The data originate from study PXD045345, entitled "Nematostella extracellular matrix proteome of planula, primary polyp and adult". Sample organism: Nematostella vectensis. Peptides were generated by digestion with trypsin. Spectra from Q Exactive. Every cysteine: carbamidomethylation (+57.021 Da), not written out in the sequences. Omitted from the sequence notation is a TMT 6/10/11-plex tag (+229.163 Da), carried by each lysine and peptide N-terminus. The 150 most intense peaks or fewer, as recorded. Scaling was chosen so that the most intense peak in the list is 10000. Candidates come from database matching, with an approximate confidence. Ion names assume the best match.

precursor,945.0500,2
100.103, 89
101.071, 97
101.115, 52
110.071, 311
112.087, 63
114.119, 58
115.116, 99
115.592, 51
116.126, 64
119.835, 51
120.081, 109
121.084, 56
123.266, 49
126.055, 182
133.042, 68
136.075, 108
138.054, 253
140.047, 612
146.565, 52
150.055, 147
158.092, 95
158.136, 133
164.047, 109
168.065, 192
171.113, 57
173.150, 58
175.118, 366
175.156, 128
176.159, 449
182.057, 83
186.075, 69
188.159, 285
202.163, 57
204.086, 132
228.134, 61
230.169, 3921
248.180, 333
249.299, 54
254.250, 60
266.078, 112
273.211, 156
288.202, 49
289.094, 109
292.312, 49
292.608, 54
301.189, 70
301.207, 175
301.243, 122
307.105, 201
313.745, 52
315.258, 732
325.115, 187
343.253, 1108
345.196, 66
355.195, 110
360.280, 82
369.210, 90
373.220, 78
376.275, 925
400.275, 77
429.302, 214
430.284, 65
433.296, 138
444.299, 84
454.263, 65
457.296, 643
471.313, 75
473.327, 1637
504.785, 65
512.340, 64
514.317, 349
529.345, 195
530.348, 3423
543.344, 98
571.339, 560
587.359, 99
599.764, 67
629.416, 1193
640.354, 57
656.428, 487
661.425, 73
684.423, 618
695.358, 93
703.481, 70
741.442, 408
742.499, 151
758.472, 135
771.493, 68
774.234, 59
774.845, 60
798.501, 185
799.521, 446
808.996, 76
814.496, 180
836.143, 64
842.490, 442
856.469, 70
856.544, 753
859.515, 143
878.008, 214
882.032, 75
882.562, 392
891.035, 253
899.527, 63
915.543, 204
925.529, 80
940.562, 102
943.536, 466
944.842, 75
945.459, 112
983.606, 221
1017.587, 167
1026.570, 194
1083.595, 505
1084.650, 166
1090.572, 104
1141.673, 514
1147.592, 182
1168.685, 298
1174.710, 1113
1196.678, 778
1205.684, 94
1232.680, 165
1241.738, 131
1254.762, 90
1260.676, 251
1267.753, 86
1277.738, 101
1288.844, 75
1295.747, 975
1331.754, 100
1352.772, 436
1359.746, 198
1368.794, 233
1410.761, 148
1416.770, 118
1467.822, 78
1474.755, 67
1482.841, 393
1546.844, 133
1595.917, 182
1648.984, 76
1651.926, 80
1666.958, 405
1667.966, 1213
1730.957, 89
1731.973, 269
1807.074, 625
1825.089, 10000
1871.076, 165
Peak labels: 376.275 (y1 +K), 473.327 (y2 +P), 530.348 (y3 +G), 629.416 (y4 +V), 742.499 (y5 +L), 799.521 (y6 +G), 1546.844 (y14), 343.253 (b1 +L), 457.296 (b2 +N), 514.317 (b3 +G), 571.339 (b4 +G), 684.423 (b5 +L), 741.442 (b6 +G), 842.490 (b7 +T), 1090.572 (b9 +TM(+15.99)), 1147.592 (b10 +G), 1260.676 (b11 +L), 1359.746 (b12 +V), 1416.770 (b13 +G), 512.340 (y3-H2O), 882.562 (y7-CH4SO), 983.606 (y8-CH4SO), 1084.650 (y9-CH4SO), 1141.673 (y10-CH4SO), 1254.762 (y11-CH4SO), 1368.794 (y13-CH4SO), 1482.841 (y14-CH4SO), 925.529 (b8-H2O), 1026.570 (b9-CH4SO), 1083.595 (b10-CH4SO), 1196.678 (b11-CH4SO), 1295.747 (b12-CH4SO), 1352.772 (b13-CH4SO), 315.258 (a1), 429.302 (a2), 543.344 (a4), 656.428 (a5), 814.496 (a7), 1232.680 (a11), 1331.754 (a12), 228.134 (int. GGL), 230.169 (tag ion)
Candidate: LNGGLGTTM(+15.99)GLVGPK
Conf.: 99%
Close rivals: -
Molecular formula: C77[13C]8H147N19[15N]2O24S | Monoisotopic mass: 1888.0858 Da | Precursor mass error: -0.2 ppm | Bonds covered: 13 of 14 | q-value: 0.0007 | Protein: UTP--glucose-1-phosphate uridylyltransferase (NEMVEDRAFT_v1g178554, A7RIW3) | Position in protein: 108-122 | Organism: Nematostella vectensis | Stretches of unproven order: T8-M9